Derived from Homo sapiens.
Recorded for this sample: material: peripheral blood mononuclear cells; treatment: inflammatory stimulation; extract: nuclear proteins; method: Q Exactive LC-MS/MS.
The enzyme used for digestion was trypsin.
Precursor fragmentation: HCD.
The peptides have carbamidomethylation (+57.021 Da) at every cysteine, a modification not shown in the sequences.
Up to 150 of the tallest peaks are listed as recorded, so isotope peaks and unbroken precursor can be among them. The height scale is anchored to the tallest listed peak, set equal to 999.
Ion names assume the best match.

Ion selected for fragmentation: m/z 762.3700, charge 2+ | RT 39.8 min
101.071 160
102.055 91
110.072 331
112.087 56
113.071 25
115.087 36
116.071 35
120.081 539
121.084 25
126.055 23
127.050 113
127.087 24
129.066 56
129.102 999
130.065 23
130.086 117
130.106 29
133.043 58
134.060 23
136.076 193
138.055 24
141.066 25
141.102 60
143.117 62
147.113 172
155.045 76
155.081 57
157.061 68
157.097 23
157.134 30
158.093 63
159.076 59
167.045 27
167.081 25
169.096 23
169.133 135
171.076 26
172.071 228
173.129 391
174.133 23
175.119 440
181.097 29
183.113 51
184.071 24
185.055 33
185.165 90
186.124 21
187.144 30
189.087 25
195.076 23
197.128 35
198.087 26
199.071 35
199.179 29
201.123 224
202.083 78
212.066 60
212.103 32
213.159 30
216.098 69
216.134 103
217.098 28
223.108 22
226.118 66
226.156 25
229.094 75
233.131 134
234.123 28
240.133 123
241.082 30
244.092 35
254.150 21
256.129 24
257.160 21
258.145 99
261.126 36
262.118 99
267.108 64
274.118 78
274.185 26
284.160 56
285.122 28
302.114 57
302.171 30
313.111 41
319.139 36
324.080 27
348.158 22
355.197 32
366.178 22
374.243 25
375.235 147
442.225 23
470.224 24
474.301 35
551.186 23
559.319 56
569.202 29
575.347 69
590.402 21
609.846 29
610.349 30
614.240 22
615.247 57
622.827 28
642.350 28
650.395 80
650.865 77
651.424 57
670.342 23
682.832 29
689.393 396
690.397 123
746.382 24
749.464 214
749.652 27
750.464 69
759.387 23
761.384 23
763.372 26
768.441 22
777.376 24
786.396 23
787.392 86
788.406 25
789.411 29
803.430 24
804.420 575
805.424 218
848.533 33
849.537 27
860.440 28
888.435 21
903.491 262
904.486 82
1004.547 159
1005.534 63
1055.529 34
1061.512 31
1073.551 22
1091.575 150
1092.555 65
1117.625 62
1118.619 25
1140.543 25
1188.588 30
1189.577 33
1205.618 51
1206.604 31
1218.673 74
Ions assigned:
y7	804.420
imm. F	120.081
y1	175.119
y6	689.393
y8	903.491
b2	172.071
y7 isotope	805.424
y9	1004.547
y10	1091.575
y3	375.235
y6 isotope	690.397
y7-17	787.392
b2-17	155.045
y5	575.347
y1-17	158.093
b3-17	302.114
imm. R-17	112.087
internal TVT-18	284.160
y11	1205.618
b3	319.139
y4	474.301
y11-17	1188.588
internal TVT	302.171
y2	274.185
imm. F isotope	121.084
y7-18	786.396
y10-18	1073.551
y2-17	257.160
First choice: GNFNSTVN[Deamidated]NTVTVR - 90%
Mods: deamidation on N8 | Chemical formula: C63H102N20O24 | Share of listed intensity explained: 34% | Bonds covered: 12 of 13 | Species: Homo sapiens | Residues the ladder does not order: G1-N2